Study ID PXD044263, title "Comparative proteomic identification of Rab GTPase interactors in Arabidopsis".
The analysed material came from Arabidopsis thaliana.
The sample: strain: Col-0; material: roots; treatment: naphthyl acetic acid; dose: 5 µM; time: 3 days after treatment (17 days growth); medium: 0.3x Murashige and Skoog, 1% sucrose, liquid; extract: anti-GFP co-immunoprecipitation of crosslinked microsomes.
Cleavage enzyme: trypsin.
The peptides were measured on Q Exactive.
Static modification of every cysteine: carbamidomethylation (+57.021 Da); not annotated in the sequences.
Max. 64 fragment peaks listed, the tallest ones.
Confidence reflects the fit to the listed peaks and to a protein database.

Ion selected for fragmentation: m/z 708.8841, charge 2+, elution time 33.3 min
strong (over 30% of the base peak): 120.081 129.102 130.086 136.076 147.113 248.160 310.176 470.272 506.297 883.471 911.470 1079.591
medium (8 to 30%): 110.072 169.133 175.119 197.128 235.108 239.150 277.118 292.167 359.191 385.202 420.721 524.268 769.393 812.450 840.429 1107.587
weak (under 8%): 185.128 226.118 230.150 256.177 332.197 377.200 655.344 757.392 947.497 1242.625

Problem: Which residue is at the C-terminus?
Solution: Lysine, symbol K.

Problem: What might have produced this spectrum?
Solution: VRVN[Deamidated]GQNAAPVYK
Estimated probability: 98%
Close rivals: nothing close

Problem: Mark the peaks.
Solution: 129.10 = y_1-H2O; 130.09 = y_1-NH3; 136.08 = Y immonium; 147.11 = y_1; 169.13 = PV-CO internal; 197.13 = PV internal; 239.15 = b_2-NH3; 256.18 = b_2; 292.17 = y_2-H2O; 310.18 = y_2; 385.20 = b_7^2+; 420.72 = b_8^2+; 470.27 = b_4; 506.30 = y_4; 655.34 = b_6; 769.39 = b_7; 840.43 = b_8; 883.47 = a_9; 911.47 = b_9; 947.50 = y_9; 1079.59 = a_11; 1107.59 = b_11

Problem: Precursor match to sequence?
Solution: The error is +1.1 ppm relative to the theoretical m/z of 708.8833.

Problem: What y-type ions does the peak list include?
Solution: y1, y2, y4 and y9.

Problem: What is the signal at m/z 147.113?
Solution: At m/z 147.113: y_1, corresponding to the last residue (K), charge 1+.

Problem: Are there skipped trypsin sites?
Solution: 1, after R2.